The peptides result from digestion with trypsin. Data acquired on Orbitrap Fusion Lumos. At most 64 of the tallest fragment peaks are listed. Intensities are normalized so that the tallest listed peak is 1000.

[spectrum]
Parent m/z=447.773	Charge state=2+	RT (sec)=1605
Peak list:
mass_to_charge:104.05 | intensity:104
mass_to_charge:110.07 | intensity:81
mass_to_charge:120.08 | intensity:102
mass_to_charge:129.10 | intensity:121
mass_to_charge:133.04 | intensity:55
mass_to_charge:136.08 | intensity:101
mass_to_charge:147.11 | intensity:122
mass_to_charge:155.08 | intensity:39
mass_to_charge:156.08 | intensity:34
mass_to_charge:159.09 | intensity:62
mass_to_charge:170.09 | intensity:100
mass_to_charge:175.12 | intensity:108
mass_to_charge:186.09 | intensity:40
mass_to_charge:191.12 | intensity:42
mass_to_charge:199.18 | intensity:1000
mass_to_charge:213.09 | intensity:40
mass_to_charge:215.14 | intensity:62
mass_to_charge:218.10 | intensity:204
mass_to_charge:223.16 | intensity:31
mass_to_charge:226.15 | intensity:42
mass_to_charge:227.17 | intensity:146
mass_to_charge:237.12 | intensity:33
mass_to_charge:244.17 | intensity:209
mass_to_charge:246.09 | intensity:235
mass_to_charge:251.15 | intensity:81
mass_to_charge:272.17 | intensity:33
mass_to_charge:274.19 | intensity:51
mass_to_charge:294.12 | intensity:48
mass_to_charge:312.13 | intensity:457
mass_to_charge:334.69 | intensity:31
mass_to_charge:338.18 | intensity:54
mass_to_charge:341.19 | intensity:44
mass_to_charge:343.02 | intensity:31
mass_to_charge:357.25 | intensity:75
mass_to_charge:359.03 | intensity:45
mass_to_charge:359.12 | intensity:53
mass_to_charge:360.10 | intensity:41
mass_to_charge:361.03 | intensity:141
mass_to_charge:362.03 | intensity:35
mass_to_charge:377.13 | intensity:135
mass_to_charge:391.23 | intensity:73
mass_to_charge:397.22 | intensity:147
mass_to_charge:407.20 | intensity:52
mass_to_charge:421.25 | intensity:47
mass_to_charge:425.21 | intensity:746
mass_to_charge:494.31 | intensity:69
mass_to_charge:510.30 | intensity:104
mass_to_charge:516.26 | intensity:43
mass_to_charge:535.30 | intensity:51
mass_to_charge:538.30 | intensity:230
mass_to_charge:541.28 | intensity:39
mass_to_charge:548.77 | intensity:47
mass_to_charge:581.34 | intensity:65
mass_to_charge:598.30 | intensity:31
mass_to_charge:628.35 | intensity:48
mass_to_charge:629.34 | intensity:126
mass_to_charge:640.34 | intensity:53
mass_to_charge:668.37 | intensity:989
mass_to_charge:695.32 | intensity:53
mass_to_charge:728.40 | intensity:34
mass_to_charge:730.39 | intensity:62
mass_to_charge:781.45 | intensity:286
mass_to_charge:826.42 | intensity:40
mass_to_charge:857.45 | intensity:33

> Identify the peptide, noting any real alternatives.
IISSHLPK
How sure: very high

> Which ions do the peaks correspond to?
199.18 is a2 | 668.37 is y6 | 425.21 is int ISSH | 312.13 is int SSH | 781.45 is y7 | 538.30 is b5 | 244.17 is y2 | 227.17 is b2 | 147.11 is y1 | 129.10 is y1-H2O | 510.30 is a5 | 251.15 is int HL | 110.07 is H immonium | 357.25 is y3 | 391.23 is y7^2 | 494.31 is y4 | 581.34 is y5 | 338.18 is int SHL | 294.12 is int SSH-H2O | 226.15 is y2-H2O | 223.16 is int HL-CO | 334.69 is y6^2

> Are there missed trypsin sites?
None present.

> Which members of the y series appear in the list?
y1, y2, y3, y4, y5, y6 and y7.